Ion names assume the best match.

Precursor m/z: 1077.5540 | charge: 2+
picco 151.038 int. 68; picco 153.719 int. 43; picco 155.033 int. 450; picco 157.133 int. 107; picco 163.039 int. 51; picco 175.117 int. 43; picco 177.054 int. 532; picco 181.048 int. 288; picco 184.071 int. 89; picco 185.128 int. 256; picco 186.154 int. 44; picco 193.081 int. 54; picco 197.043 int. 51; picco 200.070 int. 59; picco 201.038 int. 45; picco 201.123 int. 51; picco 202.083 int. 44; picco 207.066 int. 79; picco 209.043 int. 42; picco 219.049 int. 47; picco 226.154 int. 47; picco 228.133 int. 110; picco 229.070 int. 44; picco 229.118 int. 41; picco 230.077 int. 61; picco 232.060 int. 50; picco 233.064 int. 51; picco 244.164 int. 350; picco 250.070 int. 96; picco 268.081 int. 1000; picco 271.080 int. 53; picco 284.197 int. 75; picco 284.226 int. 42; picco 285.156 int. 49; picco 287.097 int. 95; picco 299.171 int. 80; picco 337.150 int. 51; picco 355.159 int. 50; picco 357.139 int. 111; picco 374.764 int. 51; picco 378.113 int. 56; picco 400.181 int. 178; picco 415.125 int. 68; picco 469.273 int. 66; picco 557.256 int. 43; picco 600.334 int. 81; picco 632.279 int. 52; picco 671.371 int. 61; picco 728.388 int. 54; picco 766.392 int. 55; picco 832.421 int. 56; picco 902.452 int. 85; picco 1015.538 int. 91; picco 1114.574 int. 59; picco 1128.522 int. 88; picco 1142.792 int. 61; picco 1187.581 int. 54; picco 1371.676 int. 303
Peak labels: {"y2": 244.164, "y6": 600.334, "y7": 671.371, "y8": 728.388, "y10": 902.452, "y11": 1015.538, "y13": 1187.581, "y15": 1371.676, "b2": 185.128, "b3": 284.197, "b5": 469.273, "y2-H2O": 226.154, "a2": 157.133, "int(GLG)": 228.133, "int(VQG)": 285.156, "int(QGI)": 299.171, "int(PSGD)": 357.139, "int(PSGDLS)": 557.256}
Best candidate: AIVQGISNPSGDLSSGAGLGEPK
Certainty: secure
Formula: C91H152N26O34; Calculated mass: 2153.0964 Da; Precursor mass error: -1.4 ppm; Share of listed intensity explained: 31%; Bonds covered: 11 of 22; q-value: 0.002; Residues whose order the peaks leave open: A1-I2, Q4-G5, I6-N8, P9-S10, G11-D12, G18-E21, P22-K23

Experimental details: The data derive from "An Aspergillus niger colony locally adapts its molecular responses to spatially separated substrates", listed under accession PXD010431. Organism: Aspergillus niger. Conditions of this sample: extract: tryptic peptides. Proteins were subjected to digestion with trypsin. Instrument | Q Exactive.